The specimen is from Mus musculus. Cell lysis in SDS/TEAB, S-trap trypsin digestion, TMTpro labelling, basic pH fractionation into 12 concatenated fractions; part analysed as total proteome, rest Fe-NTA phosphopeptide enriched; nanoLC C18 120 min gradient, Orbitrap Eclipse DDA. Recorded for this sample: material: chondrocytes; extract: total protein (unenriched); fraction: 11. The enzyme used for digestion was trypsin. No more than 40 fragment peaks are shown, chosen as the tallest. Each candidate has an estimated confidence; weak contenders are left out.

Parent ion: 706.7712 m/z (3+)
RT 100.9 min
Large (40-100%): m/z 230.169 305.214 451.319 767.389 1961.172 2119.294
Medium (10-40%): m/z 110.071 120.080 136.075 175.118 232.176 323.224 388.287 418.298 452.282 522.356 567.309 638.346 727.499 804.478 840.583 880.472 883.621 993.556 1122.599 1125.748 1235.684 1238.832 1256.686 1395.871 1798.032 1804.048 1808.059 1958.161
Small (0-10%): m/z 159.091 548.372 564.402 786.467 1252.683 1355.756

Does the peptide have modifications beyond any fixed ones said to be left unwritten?
Yes, the peptide is modified: a TMTpro tag on the N-terminus, a TMTpro tag on K9 and a TMTpro tag on K10.

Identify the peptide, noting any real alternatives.
[+304.2071]-FDAELLEIK[+304.2071]K[+304.2071]
Conf.: 0.99

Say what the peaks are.
y_1: 451.319
b_4: 767.389
intact tag: 305.214
F immonium: 120.080
b_5: 880.472
b_7: 1122.599
b_2: 567.309
b_6: 993.556
b_1: 452.282
b_3: 638.346
b_8: 1235.684
y_4: 1125.748
y_2: 883.621
y_5: 1238.832

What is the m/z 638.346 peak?
Ion b_3 is the peak at m/z 638.346: the first 3 residues (FDA), charge 1+.

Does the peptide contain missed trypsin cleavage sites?
The count is 1, after K9.

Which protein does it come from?
RWD domain-containing protein 1 (Rwdd1, Q9CQK7), residues 158 to 167.